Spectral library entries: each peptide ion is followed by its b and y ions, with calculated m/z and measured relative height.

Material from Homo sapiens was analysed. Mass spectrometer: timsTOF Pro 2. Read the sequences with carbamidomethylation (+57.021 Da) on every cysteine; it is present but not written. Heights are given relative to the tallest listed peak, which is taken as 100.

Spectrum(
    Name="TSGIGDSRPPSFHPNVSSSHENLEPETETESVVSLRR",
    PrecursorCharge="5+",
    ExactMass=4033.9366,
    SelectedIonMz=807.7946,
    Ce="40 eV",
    mz_values=np.array([523.801,630.405,670.323,703.368,718.849,729.473,751.894,816.415,929.979,955.953,968.480,994.500,1055.512,1106.546,1193.578,1202.568,1348.660]),
    intensity_values=np.array([61,18,60,71,44,34,100,52,52,68,39,71,33,41,16,46,34]),
    label=["y9++","y5+","b13++","y12++","b14++","y6+","y13++","y14++","y16++","b19++","b10+","y17++","b11+","y19++","y21++","b23++","y24++"]
)

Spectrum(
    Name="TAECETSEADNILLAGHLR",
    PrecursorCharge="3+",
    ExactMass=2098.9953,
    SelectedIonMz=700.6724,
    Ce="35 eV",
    mz_values=np.array([425.262,462.165,482.283,553.320,591.208,596.844,666.405,692.256,704.881,755.405,779.288,779.489,819.926,892.573,899.941,1094.394,1121.643,1208.437,1321.722]),
    intensity_values=np.array([45,47,52,71,55,58,97,27,44,49,24,72,58,47,100,23,31,36,37]),
    label=["y3+","b4+","y4+","y5+","b5+","y11++","y6+","b6+","y13++","y14++","b7+","y7+","y15++","y8+","y16++","b10+","y10+","b11+","y12+"]
)

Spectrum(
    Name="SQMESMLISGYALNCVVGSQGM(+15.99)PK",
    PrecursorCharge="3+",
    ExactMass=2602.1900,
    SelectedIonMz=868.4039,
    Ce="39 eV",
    mz_values=np.array([216.098,347.138,476.181,563.213,576.281,596.776,663.313,688.837,694.253,720.334,798.879,807.338,819.403,842.395,918.471,920.422,955.479,1007.454,1064.515,1078.502,1192.545,1194.557,1305.629]),
    intensity_values=np.array([51,86,66,63,100,91,79,70,63,35,65,68,90,62,49,93,50,33,33,16,78,48,11]),
    label=["b2+","b3+","b4+","b5+","y5+","y11++","y6+","y13++","b6+","y7+","y15++","b7+","y8+","y16++","y9+","b8+","y18++","b9+","y20++","y10+","y11+","y22++","y12+"]
)

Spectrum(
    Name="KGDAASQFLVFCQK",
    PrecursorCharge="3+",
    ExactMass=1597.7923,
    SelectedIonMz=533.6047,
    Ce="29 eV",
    mz_values=np.array([275.171,372.188,435.202,443.225,582.270,658.315,681.339,794.423,805.384,918.468,941.491,1017.536]),
    intensity_values=np.array([43,24,39,34,43,100,50,33,48,12,34,18]),
    label=["y2+","b4+","y3+","b5+","y4+","b7+","y5+","y6+","b8+","b9+","y7+","b10+"]
)